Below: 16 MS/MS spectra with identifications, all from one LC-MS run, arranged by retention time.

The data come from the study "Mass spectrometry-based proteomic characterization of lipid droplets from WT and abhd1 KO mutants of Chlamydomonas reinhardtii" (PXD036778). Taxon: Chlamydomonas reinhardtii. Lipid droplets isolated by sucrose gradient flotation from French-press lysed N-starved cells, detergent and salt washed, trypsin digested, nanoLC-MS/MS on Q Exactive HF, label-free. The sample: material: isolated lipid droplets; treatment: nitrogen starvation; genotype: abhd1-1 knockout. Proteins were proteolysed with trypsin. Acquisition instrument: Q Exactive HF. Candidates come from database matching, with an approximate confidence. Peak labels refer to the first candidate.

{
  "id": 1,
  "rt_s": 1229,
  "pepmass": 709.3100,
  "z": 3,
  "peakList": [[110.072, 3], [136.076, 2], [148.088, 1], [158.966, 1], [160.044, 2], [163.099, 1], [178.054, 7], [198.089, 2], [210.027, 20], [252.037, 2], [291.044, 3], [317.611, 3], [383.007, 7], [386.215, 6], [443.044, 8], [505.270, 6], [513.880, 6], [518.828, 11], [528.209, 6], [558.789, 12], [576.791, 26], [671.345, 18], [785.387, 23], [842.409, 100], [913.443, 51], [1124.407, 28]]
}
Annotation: y4 (386.215), y7 +PTS (671.345), y9 +GG (785.387), y10 +G (842.409), y11 +A (913.443), b12++ (528.209), b13-H2O (1124.407), Imm-H (110.072)
Assignment: DSSAHEGDGAGASAAGGGPTSPGGR, probability 90%
Mods: none | Intensity explained: 66% | Cleavages seen: 6 of 24 | Measured neutral mass: 2124.908 Da | Residues whose order the peaks leave open: D1-A12, S13-A14, P19-S21, P22-R25

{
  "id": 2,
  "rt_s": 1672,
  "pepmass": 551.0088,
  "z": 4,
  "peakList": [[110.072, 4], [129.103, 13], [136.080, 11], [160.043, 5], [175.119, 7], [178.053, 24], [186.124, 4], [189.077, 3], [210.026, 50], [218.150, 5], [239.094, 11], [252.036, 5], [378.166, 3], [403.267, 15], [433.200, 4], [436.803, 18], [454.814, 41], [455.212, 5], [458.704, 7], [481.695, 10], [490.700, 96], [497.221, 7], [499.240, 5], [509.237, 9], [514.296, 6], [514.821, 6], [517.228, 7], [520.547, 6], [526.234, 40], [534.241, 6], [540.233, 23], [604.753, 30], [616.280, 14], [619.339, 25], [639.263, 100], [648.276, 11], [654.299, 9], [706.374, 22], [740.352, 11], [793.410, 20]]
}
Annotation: y2 +AK (218.150), y4 +GK (403.267), y6 +SE (619.339), y7 +S (706.374), y8 +S (793.410), b8++ (490.700), b9++ +V (540.233), b10++ +E (604.753), b11++ +S (648.276), y1-H2O (129.103), y5-H2O (514.296), b8-H2O++ (481.695), b11-H2O++ (639.263), internal-GK (186.124), Imm-H (110.072)
Assignment: [+42.0106]-AQTHHTM[+15.9949]DVESLSSSEGKAK, probability 90%
Mods: acetylation on the N-terminus and oxidation on M7 | Intensity explained: 55% | Cleavages seen: 9 of 19 | Measured neutral mass: 2200.006 Da | Residues whose order the peaks leave open: A1-D8, S15-E16, G17-K18, A19-K20

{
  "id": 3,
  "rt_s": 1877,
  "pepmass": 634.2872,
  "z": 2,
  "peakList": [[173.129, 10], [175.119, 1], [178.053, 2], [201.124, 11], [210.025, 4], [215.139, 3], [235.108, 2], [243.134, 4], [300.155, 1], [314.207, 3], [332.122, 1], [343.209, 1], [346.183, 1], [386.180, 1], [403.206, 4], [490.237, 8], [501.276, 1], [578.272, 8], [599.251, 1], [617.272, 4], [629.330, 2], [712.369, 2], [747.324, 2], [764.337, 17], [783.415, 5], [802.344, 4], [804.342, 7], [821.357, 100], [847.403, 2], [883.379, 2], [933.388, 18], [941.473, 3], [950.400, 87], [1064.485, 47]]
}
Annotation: y1 +R (175.119), y3 +PA (343.209), y5 +SA (501.276), y6 +Q (629.330), y8 +AM[+15.9949] (847.403), y7-CH4SO (712.369), y10-CH4SO (941.473), b3-H2O (332.122), a2 (235.108)
Assignment: DFSAAM[+15.9949]QSAPAR, probability 90%
Mods: oxidation on M6 | Intensity explained: 5% | Cleavages seen: 5 of 11 | Measured neutral mass: 1266.560 Da | Residues whose order the peaks leave open: D1-A4, A5-M6, S8-A9, P10-A11

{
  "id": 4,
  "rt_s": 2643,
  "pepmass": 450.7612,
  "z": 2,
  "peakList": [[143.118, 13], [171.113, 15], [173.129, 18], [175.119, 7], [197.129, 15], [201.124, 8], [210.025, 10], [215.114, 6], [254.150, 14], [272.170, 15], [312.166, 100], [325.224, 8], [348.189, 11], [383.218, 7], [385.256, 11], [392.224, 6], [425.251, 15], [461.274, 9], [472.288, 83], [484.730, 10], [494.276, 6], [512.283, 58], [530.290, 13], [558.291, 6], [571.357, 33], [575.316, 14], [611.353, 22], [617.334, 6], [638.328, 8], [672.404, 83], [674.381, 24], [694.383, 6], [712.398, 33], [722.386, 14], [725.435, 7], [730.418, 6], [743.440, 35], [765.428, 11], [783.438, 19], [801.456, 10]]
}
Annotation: y1 +R (175.119), y5 (617.334), y6 +L (730.418), y7 +A (801.456), b2 +VA (171.113), y6-H2O (712.398), y7-H2O (783.438), y7-H2O++ (392.224), a2 (143.118)
Assignment: VALAELER, probability 85%
Mods: none | Intensity explained: 14% | Cleavages seen: 4 of 7 | Measured neutral mass: 899.508 Da | Residues whose order the peaks leave open: A4-E7

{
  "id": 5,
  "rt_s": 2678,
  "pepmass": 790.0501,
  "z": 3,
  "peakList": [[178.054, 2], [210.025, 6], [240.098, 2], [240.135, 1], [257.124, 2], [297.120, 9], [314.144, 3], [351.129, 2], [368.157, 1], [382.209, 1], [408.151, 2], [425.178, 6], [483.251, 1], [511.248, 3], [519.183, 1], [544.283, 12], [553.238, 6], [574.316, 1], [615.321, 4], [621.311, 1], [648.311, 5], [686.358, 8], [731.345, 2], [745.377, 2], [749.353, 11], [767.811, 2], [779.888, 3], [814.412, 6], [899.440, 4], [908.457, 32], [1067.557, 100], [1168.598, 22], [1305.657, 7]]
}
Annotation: y5 (544.283), y6 +A (615.321), y7 +A (686.358), y8 +Q (814.412), y11 +PGV (1067.557), y12 +T (1168.598), y13 +H (1305.657), y19++ (908.457), b3 +[-17.0265]-QGQ (297.120), b4 +Q (425.178), b5 +Q (553.238), y16-H2O++ (779.888), y19-H2O++ (899.440), b4-NH3 (408.151), internal-PAA (240.135), internal-QQ (257.124), internal-GQQ (314.144), internal-EHT (368.157), internal-PGVQ (382.209), internal-PAAAAE (511.248)
Assignment: [-17.0265]-QGQQQPAAAAEHTPGVQAAPTGNR, probability 90%
Mods: cyclisation to pyroglutamate on the N-terminus | Intensity explained: 86% | Cleavages seen: 10 of 23 | Measured neutral mass: 2367.128 Da | Residues whose order the peaks leave open: Q1-Q3, P6-E11, P14-V16, P20-R24

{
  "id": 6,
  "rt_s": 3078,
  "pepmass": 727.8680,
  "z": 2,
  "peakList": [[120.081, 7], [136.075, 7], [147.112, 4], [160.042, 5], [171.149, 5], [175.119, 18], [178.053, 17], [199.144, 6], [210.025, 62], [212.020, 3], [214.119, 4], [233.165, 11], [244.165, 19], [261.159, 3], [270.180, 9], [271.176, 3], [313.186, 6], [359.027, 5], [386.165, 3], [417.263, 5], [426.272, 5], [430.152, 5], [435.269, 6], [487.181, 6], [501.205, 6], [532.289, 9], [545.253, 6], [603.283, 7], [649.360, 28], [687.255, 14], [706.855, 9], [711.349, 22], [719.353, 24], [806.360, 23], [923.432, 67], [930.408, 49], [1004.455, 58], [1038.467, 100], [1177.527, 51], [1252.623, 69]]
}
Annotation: y1 +R (175.119), y5 (649.360), y7 +NC[+57.0215] (923.432), y8 +D (1038.467), b2 +FL (261.159), b3 +R (417.263), b4 +D (532.289), b6 +NC[+57.0215] (806.360), b8 +PT (1004.455), y2-NH3 (271.176), y9-NH3 (1177.527), a2 (233.165), precursor-NH3++ (719.353), Imm-F (120.081), Imm-Y (136.075)
Assignment: FLRDNC[+57.0215]PTYLR, probability 90%
Mods: carbamidomethylation on C6 | Intensity explained: 54% | Cleavages seen: 6 of 10 | Measured neutral mass: 1453.721 Da | Residues whose order the peaks leave open: F1-L2, N5-C6, P7-T8, Y9-L10

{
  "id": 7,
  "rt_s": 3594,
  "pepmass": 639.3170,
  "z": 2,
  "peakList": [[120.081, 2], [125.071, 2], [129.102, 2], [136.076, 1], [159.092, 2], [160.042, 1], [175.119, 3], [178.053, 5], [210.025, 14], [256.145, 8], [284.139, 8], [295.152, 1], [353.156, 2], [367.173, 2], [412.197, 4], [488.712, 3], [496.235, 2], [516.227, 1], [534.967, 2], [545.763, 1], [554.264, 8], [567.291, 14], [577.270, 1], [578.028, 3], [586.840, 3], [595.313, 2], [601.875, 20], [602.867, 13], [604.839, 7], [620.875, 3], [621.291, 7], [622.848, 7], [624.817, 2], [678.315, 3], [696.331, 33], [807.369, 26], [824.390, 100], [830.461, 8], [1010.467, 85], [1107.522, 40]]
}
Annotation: y1 +R (175.119), y4 +TQY (567.291), y5 +E (696.331), y6 +Q (824.390), y7 +W (1010.467), y8 +P (1107.522), y8++ (554.264), y5-H2O (678.315), y6-NH3 (807.369), internal-PW-CO (256.145), internal-PW (284.139), internal-PWQ (412.197), Imm-Y (136.076), Imm-W (159.092)
Assignment: VAPWQETQYR, probability 99%
Mods: none | Intensity explained: 74% | Cleavages seen: 6 of 9 | Measured neutral mass: 1276.619 Da | Residues whose order the peaks leave open: V1-A2, T7-Y9

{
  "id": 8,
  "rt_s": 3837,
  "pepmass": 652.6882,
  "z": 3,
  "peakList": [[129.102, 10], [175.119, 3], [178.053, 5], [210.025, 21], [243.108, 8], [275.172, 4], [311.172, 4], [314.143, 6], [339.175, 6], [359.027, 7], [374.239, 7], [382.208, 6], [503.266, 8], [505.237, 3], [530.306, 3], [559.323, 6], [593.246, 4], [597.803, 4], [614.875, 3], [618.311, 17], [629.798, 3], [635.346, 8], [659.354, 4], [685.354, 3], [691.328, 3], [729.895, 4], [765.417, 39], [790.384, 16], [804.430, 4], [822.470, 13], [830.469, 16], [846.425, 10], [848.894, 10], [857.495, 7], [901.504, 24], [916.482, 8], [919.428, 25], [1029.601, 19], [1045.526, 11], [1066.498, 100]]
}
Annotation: y3 +GAK (275.172), y4 +V (374.239), y9 (830.469), y10 +A (901.504), y11 +K (1029.601), y13++ +AK (614.875), y15++ +DD (729.895), y16++ +A (765.417), b3 +AGN (243.108), b4 +A (314.143), y1-H2O (129.102)
Assignment: AGNALADDAKKAANTAVVGAK, probability 99%
Mods: none | Intensity explained: 30% | Cleavages seen: 10 of 20 | Measured neutral mass: 1955.043 Da | Residues whose order the peaks leave open: A1-N3, A9-K10, A13-V17, G19-K21

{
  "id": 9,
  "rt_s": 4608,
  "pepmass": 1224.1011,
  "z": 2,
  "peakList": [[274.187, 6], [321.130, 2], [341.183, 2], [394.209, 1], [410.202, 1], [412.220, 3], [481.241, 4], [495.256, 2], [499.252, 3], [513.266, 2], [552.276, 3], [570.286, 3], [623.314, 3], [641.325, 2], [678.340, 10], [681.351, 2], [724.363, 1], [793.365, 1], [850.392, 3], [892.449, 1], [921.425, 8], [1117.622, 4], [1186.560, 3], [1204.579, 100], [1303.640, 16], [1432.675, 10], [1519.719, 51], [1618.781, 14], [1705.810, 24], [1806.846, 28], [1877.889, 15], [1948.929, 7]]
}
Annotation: y2 +VR (274.187), y6 (678.340), y7 +D (793.365), y8 +G (850.392), y9 +A (921.425), y12 +PSV (1204.579), y13 +V (1303.640), y14 +E (1432.675), y15 +S (1519.719), y16 +V (1618.781), y17 +S (1705.810), y18 +T (1806.846), y19 +A (1877.889), y20 +A (1948.929), b6 (499.252), b7 +A (570.286), b8 +A (641.325), y12-H2O (1186.560), b5-H2O (410.202), b6-H2O (481.241), b7-H2O (552.276), b8-H2O (623.314), b9-H2O (724.363), internal-AAPT (341.183), internal-PTAAA (412.220), internal-PTAAAT (513.266)
Assignment: SAAPTAAATSVSEVPSVAGDSTTDVR, probability 99%
Mods: none | Intensity explained: 97% | Cleavages seen: 14 of 25 | Measured neutral mass: 2446.188 Da | Residues whose order the peaks leave open: S1-A6, P15-V17, S21-D24, V25-R26

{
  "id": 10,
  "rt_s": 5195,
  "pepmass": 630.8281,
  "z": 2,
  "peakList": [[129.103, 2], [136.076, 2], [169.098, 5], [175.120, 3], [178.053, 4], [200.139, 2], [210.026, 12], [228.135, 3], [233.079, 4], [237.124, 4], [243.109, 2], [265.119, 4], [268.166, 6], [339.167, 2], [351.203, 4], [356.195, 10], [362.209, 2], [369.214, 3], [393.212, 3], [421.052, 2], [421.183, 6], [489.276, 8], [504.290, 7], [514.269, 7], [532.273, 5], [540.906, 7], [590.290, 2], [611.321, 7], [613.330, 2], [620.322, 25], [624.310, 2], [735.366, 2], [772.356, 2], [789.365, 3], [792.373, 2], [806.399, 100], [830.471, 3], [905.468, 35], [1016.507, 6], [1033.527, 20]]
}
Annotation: y1 +R (175.120), y4 +SIN (489.276), y5 +M (620.322), y6 +W (806.399), y7 +V (905.468), y8 +Q (1033.527), b2 +LN (228.135), b3 +Q (356.195), y8-NH3 (1016.507), b3-NH3 (339.167), b5-NH3 (624.310), a2 (200.139), internal-NQ (243.109)
Assignment: LNQVWMSINR, probability 99%
Mods: none | Intensity explained: 66% | Cleavages seen: 6 of 9 | Measured neutral mass: 1259.642 Da | Residues whose order the peaks leave open: L1-N2, S7-N9

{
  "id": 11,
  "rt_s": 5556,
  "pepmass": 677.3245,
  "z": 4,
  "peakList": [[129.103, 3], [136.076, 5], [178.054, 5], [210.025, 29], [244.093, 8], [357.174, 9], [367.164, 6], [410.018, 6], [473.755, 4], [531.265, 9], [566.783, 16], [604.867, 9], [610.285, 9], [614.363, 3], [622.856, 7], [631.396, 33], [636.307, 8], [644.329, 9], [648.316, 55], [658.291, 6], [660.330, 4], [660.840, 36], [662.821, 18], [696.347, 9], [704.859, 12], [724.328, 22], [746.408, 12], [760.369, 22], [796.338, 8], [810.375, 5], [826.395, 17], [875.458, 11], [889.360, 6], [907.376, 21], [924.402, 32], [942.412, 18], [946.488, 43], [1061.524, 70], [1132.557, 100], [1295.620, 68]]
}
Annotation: y5 (631.396), y6 +D (746.408), y7 +E (875.458), y8 +A (946.488), y8++ (473.755), y9 +D (1061.524), y9++ (531.265), y10 +A (1132.557), y10++ (566.783), y11 +Y (1295.620), y11++ (648.316), y12++ +L (704.859), y14++ +DQ (826.395), b9 (942.412), y1-H2O (129.103), y5-NH3 (614.363), y12-NH3++ (696.347), y13-NH3++ (760.369), b4-H2O (367.164), b6-H2O (610.285), b7-H2O (724.328), b8-NH3 (796.338), b9-H2O (924.402), internal-DQ (244.093), internal-IDQ (357.174), Imm-Y (136.076)
Assignment: EGPTKDNAEIDQLYADAEDQRLSK, probability 90%
Mods: none | Intensity explained: 78% | Cleavages seen: 10 of 23 | Measured neutral mass: 2705.269 Da | Residues whose order the peaks leave open: E1-E9, D11-Q12, Q20-K24

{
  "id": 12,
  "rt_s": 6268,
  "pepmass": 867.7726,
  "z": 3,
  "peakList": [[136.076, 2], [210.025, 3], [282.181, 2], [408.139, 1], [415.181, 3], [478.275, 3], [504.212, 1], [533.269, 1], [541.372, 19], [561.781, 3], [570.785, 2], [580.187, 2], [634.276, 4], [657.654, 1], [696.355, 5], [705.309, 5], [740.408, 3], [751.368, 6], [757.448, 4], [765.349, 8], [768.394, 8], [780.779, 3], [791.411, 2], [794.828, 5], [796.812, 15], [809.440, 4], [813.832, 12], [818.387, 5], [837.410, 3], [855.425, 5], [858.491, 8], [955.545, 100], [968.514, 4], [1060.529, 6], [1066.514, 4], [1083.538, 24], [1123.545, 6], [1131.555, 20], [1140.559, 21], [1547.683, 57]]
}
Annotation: y5 (541.372), y7 +SE (757.448), y8 +T (858.491), y9 +P (955.545), y9++ (478.275), b7 (768.394), b8 +S (855.425), b9 +I (968.514), b10 +D (1083.538), b11 +G (1140.559), b11++ (570.785), b14 +YED (1547.683), y7-NH3 (740.408), b7-NH3 (751.368), b8-H2O (837.410), b10-NH3 (1066.514), b10-H2O++ (533.269), b11-NH3 (1123.545), b11-H2O++ (561.781), b14-H2O++ (765.349), internal-PAL (282.181), internal-YED (408.139), internal-PTSE (415.181), Imm-Y (136.076)
Assignment: QTDRPAVSIDGYEDVPTSEPALLK, probability 90%
Mods: none | Intensity explained: 76% | Cleavages seen: 10 of 23 | Measured neutral mass: 2600.296 Da | Residues whose order the peaks leave open: Q1-V7, Y12-D14, S18-E19, P20-K24
Likely also present: M[+15.9949]VQEVAELIAGAC[+57.0215]GGGR, 2+, precursor 867.42. Ions: b4 (504.212), y8 (705.309), y9 (818.387), y12 (1131.555)

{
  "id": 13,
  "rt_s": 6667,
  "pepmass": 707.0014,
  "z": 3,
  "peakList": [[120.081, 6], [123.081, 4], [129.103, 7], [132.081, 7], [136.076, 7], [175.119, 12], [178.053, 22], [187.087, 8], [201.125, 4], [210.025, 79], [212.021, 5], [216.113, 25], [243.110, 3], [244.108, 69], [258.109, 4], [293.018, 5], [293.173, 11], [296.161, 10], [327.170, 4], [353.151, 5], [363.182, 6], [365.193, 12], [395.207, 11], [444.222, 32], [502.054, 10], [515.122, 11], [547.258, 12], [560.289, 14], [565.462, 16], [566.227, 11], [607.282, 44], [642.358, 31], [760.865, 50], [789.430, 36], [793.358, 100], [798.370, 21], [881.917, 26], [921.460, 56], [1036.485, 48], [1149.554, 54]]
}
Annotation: y1 +R (175.119), y4 +GPD (444.222), y5 +Y (607.282), y6 +W (793.358), y7 +K (921.460), y8 +D (1036.485), y9 +L (1149.554), y14++ (760.865), y17++ +GGQ (881.917), b2 +GW (244.108), a2 (216.113), internal-GGQ (243.110), internal-AAD (258.109), Imm-Y (136.076)
Assignment: GWLGGQGGAADLDKWYGPDR, probability 99%
Mods: none | Intensity explained: 59% | Cleavages seen: 10 of 19 | Measured neutral mass: 2117.982 Da | Residues whose order the peaks leave open: G1-W2, G4-Q6, G7-D11, G17-D19

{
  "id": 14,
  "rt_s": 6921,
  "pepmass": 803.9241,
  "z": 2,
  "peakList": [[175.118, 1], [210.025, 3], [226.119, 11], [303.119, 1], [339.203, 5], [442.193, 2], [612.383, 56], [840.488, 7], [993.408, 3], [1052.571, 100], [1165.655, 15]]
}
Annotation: y1 +R (175.118), y5 (612.383), y7 +LD (840.488), y9 +PD (1052.571), y10 +L (1165.655), b4 (442.193), internal-PQ (226.119), internal-PQL (339.203)
Assignment: DTPQLPDLDPQLVR, probability 90%
Mods: none | Intensity explained: 96% | Cleavages seen: 5 of 13 | Measured neutral mass: 1605.834 Da | Residues whose order the peaks leave open: D1-Q4, P6-D7, L8-D9, P10-V13

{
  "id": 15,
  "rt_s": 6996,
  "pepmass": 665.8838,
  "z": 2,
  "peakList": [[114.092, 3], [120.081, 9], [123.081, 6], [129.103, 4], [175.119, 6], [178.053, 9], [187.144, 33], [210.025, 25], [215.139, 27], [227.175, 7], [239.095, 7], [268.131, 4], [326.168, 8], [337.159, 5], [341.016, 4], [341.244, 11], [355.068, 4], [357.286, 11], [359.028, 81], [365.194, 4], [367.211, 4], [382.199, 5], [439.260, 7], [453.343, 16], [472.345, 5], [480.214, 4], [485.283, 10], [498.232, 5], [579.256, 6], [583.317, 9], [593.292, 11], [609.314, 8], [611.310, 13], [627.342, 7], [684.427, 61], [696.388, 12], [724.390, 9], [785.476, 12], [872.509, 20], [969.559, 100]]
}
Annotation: y4 (472.345), y6 +PD (684.427), y7 +T (785.476), y8 +S (872.509), y9 +P (969.559), y9++ (485.283), b2 +TL (215.139), y1-H2O (129.103), a2 (187.144), internal-LI (227.175), internal-PDL (326.168), Imm-F (120.081)
Assignment: TLFPSTPDLIVK, probability 99%
Mods: none | Intensity explained: 50% | Cleavages seen: 6 of 11 | Measured neutral mass: 1329.753 Da | Residues whose order the peaks leave open: T1-L2, P7-D8, L9-K12

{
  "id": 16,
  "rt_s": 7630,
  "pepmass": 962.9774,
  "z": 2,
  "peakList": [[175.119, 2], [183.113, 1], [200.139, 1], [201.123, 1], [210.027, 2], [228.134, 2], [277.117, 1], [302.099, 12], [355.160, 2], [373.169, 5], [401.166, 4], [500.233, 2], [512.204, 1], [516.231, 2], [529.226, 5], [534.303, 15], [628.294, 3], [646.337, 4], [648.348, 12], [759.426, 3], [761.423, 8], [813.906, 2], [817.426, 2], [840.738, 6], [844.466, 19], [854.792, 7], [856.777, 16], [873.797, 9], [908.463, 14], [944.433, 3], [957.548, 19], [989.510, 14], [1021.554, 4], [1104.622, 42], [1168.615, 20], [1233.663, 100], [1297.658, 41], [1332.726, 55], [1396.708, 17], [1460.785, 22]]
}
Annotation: y1 +R (175.119), y4 +PYV (534.303), y5 +N (648.348), y6 +L (761.423), y7 +M[+15.9949] (908.463), y8 +I (1021.554), y9 +F (1168.615), y10 +E (1297.658), y11 +V (1396.708), b3 +ADD (302.099), b4 +V (401.166), b5 +Q (529.226), b6 +V (628.294), y7-CH4SO (844.466), y8-CH4SO (957.548), y9-CH4SO (1104.622), y10-CH4SO (1233.663), y11-CH4SO (1332.726), y12-CH4SO (1460.785), b5-NH3 (512.204), a4 (373.169)
Assignment: ADDVQVEFIM[+15.9949]LNPYVR, probability 99%
Mods: oxidation on M10 | Intensity explained: 84% | Cleavages seen: 11 of 15 | Measured neutral mass: 1923.940 Da | Residues whose order the peaks leave open: A1-D3, P13-V15